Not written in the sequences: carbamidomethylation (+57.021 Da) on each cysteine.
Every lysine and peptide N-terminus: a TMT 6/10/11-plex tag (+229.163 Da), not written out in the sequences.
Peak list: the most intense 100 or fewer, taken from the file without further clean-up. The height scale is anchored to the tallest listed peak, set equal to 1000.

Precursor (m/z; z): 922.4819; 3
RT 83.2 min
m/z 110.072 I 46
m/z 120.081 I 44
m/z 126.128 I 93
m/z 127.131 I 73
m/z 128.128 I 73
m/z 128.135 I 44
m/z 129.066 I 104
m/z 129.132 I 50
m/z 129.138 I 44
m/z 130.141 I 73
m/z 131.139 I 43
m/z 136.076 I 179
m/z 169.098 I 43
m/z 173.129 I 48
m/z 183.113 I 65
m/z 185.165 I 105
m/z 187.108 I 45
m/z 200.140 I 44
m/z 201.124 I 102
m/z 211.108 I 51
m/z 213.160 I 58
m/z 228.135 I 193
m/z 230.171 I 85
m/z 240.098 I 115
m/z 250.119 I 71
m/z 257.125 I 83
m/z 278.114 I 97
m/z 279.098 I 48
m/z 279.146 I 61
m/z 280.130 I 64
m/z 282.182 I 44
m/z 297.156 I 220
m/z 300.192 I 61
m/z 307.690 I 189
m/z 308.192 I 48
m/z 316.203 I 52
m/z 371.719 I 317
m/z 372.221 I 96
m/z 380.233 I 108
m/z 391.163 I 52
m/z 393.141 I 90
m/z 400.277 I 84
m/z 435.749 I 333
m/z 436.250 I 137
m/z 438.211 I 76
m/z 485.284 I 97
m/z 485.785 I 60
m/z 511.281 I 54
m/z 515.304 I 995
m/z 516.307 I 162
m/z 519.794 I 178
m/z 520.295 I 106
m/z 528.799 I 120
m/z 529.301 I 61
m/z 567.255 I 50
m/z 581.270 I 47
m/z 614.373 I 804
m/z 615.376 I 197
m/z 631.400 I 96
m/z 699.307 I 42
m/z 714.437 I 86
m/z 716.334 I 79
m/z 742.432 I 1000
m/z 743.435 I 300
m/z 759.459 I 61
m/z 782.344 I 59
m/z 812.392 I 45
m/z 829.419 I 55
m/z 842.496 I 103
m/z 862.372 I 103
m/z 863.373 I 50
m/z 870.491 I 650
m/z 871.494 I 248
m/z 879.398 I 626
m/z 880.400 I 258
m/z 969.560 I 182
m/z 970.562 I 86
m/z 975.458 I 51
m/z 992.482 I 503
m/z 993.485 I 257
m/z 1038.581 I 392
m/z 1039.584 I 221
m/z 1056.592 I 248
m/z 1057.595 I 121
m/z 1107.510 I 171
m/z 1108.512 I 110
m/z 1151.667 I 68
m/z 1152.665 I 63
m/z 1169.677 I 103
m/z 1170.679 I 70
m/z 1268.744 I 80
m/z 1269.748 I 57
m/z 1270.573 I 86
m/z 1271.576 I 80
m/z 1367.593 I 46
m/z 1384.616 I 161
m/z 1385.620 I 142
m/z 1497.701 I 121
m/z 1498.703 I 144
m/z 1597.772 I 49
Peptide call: GIDVQQVSLVINYDLPSNRENY
Confidence in the match: very strong
Formula: C119[13C]4H194N31[15N]O40; Mass error: +0.1 ppm; Matched intensity: 77%; Order not fixed by the main ion series: G1-I2, S17-N18, R19-Y22
Fragment ions: 581.270 is y4 | 782.344 is y6 | 879.398 is y7 | 992.482 is y8 | 1107.510 is y9 | 1270.573 is y10 | 1384.616 is y11 | 1497.701 is y12 | 400.277 is b2 | 515.304 is b3 | 614.373 is b4 | 742.432 is b5 | 870.491 is b6 | 969.560 is b7 | 1056.592 is b8 | 1169.677 is b9 | 1268.744 is b10 | 278.114 is y2-H2O | 279.098 is y2-NH3 | 862.372 is y7-NH3 | 975.458 is y8-NH3 | 1367.593 is y11-NH3 | 1038.581 is b8-H2O | 1151.667 is b9-H2O | 714.437 is a5 | 842.496 is a6 | 169.098 is int(VS-H2O) | 173.129 is int(SL-CO) | 183.113 is int(SL-H2O) | 185.165 is int(LV-CO) | 187.108 is int(VS) | 200.140 is int(VQ-CO) | 201.124 is int(SL) | 213.160 is int(LV) | 228.135 is int(VQ) | 257.125 is int(QQ) | 282.182 is int(VSL-H2O) | 300.192 is int(VSL) | 393.141 is int(NYD) | 136.076 is imm. Y | 230.171 is intact tag | 126.128 is reporter ion | 127.131 is reporter ion | 128.128 is reporter ion | 128.135 is reporter ion | 129.132 is reporter ion | 129.138 is reporter ion | 130.141 is reporter ion | 131.139 is reporter ion | 516.307 is b3 isotope | 615.376 is b4 isotope | 743.435 is b5 isotope | 863.373 is y7-NH3 isotope | 871.494 is b6 isotope | 880.400 is y7 isotope | 970.562 is b7 isotope | 993.485 is y8 isotope | 1039.584 is b8-H2O isotope | 1057.595 is b8 isotope | 1108.512 is y9 isotope | 1152.665 is b9-H2O isotope | 1170.679 is b9 isotope | 1269.748 is b10 isotope | 1271.576 is y10 isotope | 1385.620 is y11 isotope | 1498.703 is y12 isotope

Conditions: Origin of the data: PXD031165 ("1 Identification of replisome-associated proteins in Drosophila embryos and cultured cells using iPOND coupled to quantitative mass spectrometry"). The sample analysed here came from Drosophila melanogaster. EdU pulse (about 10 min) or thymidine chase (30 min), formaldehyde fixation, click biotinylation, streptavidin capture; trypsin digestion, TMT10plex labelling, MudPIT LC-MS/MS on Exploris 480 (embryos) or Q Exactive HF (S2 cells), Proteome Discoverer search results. Conditions of this sample: extract: iPOND streptavidin pull-down of EdU-labelled nascent chromatin; multiplexed conditions: EdU pulse and thymidine chase replicates. Protein digestion was performed with trypsin. The fragmentation method was HCD.